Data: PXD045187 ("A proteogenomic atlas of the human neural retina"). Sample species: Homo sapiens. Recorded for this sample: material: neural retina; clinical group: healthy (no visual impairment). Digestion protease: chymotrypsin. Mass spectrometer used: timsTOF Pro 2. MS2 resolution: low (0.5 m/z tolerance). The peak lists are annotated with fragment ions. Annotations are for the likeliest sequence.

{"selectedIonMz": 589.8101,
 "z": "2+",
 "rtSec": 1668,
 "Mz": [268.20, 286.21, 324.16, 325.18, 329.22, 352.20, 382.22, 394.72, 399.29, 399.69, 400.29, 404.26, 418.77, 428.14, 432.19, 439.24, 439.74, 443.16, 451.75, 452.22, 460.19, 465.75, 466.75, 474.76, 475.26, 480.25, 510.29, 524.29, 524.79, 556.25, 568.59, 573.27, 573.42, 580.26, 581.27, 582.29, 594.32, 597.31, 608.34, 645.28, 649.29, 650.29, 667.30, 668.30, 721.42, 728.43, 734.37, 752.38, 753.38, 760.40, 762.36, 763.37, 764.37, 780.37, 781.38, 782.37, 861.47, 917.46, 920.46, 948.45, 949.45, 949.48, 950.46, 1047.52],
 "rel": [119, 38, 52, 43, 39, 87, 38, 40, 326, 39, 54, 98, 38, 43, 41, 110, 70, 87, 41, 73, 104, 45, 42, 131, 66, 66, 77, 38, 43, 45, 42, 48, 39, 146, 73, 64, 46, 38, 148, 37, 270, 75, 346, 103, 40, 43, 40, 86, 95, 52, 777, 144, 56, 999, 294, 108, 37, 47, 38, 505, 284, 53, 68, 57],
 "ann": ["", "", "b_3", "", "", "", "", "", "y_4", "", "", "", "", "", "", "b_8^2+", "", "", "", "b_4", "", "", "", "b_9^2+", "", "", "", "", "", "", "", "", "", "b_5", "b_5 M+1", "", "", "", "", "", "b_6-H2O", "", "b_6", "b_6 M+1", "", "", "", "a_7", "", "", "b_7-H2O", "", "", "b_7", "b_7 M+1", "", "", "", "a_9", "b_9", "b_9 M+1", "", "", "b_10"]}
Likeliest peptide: DAHQQSIPAVL
Estimated confidence: confident, 99%
Mods: none | Formula: C51H83N15O17 | Calculated mass: 1177.6091 Da | Error: -3.0 ppm | Matched intensity: 63% | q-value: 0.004 | Protein: V-type proton ATPase subunit F (ATP6V1F, Q16864) | Residues: 79-89 | Observed mass: 1177.606 Da | Order taken from the database: D1-H3